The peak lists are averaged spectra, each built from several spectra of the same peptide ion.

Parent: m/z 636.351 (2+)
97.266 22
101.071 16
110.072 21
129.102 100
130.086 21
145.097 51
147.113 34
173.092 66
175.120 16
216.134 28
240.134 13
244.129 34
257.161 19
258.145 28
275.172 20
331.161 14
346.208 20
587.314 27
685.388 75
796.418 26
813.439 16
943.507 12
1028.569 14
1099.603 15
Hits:
- TAASKQPELAQK, 0.99
Modified residues: none | Calculated monoisotopic mass: 1270.6881 Da | Explained intensity: 86% | Bonds covered: 7 of 11 | From protein: Thiamine-binding periplasmic protein (thiB, P31550) | Position in protein: 250-261 | Protein's organism: Escherichia coli
Fragment annotation: 101.07 -> imm. Q | 129.10 -> y1-H2O | 130.09 -> y1-NH3 | 145.10 -> a2 | 147.11 -> y1 | 173.09 -> b2 | 216.13 -> a3 | 244.13 -> b3 | 257.16 -> y2-H2O | 258.15 -> y2-NH3 | 275.17 -> y2 | 331.16 -> b4 | 346.21 -> y3 | 587.31 -> b6 | 685.39 -> y6 | 796.42 -> y7-NH3 | 1028.57 -> y9 | 1099.60 -> y10

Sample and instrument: Species of origin: Escherichia coli. The fragments were produced by HCD.